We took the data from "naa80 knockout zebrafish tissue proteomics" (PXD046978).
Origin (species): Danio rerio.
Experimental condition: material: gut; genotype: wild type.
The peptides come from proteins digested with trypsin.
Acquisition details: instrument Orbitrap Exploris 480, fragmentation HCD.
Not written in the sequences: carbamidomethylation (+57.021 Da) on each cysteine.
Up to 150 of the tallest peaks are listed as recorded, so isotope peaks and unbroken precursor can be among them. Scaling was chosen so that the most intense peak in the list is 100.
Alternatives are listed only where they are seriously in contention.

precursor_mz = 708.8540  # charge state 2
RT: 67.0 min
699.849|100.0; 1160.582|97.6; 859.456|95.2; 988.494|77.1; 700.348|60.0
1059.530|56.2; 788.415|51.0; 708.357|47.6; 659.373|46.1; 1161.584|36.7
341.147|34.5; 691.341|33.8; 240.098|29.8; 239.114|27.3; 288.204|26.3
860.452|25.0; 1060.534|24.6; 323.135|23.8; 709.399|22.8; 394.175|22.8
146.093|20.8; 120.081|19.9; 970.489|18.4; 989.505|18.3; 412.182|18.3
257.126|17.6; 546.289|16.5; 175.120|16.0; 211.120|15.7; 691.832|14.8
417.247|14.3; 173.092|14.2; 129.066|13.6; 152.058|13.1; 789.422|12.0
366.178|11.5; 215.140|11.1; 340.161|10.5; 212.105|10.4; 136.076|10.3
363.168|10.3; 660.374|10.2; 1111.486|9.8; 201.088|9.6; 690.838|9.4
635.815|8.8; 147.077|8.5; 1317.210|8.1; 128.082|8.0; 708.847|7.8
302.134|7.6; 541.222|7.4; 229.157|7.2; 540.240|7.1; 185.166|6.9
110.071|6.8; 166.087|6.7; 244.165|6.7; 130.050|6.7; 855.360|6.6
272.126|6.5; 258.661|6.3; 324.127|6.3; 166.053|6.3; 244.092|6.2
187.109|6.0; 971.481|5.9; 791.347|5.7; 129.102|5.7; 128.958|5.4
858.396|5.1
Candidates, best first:
1) QQTAEAELEELR	near certain
Precursor mass error: +3.0 ppm; Backbone bonds with an ion: 10 of 11; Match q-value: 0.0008; From protein: Caldesmon 1b isoform X1 (cald1b, A0AC58IVH5); Organism: Danio rerio
Interpreted peaks: 173.092 [int TA], 175.120 [y1], 201.088 [int AE], 239.114 [b2-H2O], 240.098 [b2-NH3], 257.126 [b2], 272.126 [int AEA], 288.204 [y2], 302.134 [int TAE], 340.161 [b3-H2O], 341.147 [b3-NH3], 412.182 [b4-NH3], 417.247 [y3], 540.240 [b5-H2O], 541.222 [b5-NH3], 546.289 [y4], 635.815 [y11-H2O^2], 659.373 [y5], 660.374 [y5 iso1], 699.849 [precursor-H2O^2], 700.348 [precursor-H2O^2 iso1], 788.415 [y6], 789.422 [y6 iso1], 859.456 [y7], 860.452 [y7 iso1], 970.489 [y8-H2O], 988.494 [y8], 989.505 [y8 iso1], 1059.530 [y9], 1060.534 [y9 iso1], 1111.486 [b10-H2O], 1160.582 [y10], 1161.584 [y10 iso1]